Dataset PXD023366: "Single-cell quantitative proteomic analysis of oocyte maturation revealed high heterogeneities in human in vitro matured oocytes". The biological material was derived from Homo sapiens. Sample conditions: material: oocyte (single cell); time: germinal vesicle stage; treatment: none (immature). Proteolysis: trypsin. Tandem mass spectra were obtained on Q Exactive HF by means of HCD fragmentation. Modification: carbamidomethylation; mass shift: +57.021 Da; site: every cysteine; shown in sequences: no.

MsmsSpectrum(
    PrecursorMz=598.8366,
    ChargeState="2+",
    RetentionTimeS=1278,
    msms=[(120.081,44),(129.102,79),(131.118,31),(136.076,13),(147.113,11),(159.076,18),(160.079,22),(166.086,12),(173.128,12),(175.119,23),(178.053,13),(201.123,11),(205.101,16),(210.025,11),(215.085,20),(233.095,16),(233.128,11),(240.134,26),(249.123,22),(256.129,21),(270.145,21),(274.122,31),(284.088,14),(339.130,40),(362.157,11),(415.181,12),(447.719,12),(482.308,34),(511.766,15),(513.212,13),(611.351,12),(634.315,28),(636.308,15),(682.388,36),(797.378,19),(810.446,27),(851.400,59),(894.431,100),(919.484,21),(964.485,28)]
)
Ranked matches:
1) VSSLQAEPLPR: 0.99
Modified residues: none
Formula: C52H89N15O17
Calculated mass: 1195.6561 Da
Bonds covered: 5 of 10
Source protein: Rab3 GTPase-activating protein non-catalytic subunit (RAB3GAP2, Q9H2M9)
Order not fixed by the main ion series: V1-L4, P8-P10
Interpreted peaks:
175.119,y1
256.129,b3-H2O
482.308,y4
611.351,y5
682.388,y6
810.446,y7